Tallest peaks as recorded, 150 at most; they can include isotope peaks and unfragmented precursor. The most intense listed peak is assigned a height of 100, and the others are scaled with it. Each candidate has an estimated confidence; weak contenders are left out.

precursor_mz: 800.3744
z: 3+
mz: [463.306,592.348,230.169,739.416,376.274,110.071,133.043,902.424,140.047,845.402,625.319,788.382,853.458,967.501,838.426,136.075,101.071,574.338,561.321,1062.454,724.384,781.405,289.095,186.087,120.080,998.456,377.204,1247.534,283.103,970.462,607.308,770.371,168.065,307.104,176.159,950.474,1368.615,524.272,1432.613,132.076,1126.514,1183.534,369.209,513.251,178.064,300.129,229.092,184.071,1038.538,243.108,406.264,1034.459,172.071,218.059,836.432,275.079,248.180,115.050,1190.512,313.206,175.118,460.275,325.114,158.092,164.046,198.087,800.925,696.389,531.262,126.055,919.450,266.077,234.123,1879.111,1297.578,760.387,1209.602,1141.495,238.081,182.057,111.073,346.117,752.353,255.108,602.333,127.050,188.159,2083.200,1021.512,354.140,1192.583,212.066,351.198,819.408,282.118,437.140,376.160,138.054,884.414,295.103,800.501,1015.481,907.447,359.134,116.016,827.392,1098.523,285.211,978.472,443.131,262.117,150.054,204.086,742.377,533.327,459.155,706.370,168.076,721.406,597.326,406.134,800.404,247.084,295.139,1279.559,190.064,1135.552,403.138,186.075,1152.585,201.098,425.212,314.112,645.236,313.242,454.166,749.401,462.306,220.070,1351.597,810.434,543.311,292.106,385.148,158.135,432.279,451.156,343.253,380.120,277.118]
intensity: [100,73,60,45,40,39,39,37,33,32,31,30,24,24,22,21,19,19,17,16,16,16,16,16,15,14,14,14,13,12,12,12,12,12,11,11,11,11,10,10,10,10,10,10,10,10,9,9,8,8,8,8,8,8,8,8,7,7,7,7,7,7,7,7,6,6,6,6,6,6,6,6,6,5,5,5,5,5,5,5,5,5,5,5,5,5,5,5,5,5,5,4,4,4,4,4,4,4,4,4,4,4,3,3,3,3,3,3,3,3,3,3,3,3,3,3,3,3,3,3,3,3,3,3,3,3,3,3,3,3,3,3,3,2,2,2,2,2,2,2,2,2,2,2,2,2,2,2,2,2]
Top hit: (tmt)-M(ox)FTYGGC(cam)QGNANNFESK(tmt)
Assignment confidence: confident
Modified residues: a TMT 6/10/11-plex tag on the N-terminus, oxidation on M1, carbamidomethylation on C7 and a TMT 6/10/11-plex tag on K17
Precursor mass error: -3.1 ppm
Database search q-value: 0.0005
Neutral mass: 2398.101 Da
Matched peaks: imm(Q) = 101.07 | int GG = 115.05 | imm(F) = 120.08 | imm(C(cam)) = 133.04 | imm(Y) = 136.08 | int QG-CO = 158.09 | int GN = 172.07 | int QG = 186.09 | int GC(cam)-CO = 190.06 | int NN-CO = 201.10 | int GC(cam) = 218.06 | int NN = 229.09 | cleaved tag = 230.17 | int NF-CO = 234.12 | int GNA = 243.11 | int NF = 262.12 | int GGC(cam) = 275.08 | int FE = 277.12 | int C(cam)Q = 289.10 | int QGN = 300.13 | int GC(cam)Q = 346.12 | int NNF = 376.16 | y1 = 376.27 | b1 = 377.20 | int GGC(cam)Q = 403.14 | b2-CH4SO = 460.28 | y2 = 463.31 | b2 = 524.27 | b3-CH4SO = 561.32 | y3-H2O = 574.34 | y3 = 592.35 | a3 = 597.33 | b3-H2O = 607.31 | b3 = 625.32 | y4-H2O = 721.41 | b4-CH4SO = 724.38 | y4 = 739.42 | a4 = 760.39 | b4-H2O = 770.37 | b5-CH4SO = 781.41 | b4 = 788.38 | b5-H2O = 827.39 | y5-NH3 = 836.43 | b6-CH4SO = 838.43 | b5 = 845.40 | y5 = 853.46 | b6-H2O = 884.41 | b6 = 902.42 | y6-NH3 = 950.47 | y6 = 967.50 | b7-CH4SO = 998.46 | y7-NH3 = 1021.51 | a7 = 1034.46 | y7 = 1038.54 | b7 = 1062.45 | b8-CH4SO = 1126.51 | y8-NH3 = 1135.55 | y8 = 1152.59 | b9-CH4SO = 1183.53 | b8 = 1190.51 | y9-NH3 = 1192.58 | y9 = 1209.60 | b9 = 1247.53 | b10-CH4SO = 1297.58 | b11-CH4SO = 1368.62 | b11 = 1432.61

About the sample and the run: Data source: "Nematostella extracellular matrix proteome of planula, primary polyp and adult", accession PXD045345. The origin of the sample is Nematostella vectensis. Sample details: material: decellularized mesoglea (extracellular matrix). Enzymatic digestion was performed using trypsin. The instrument used was Q Exactive.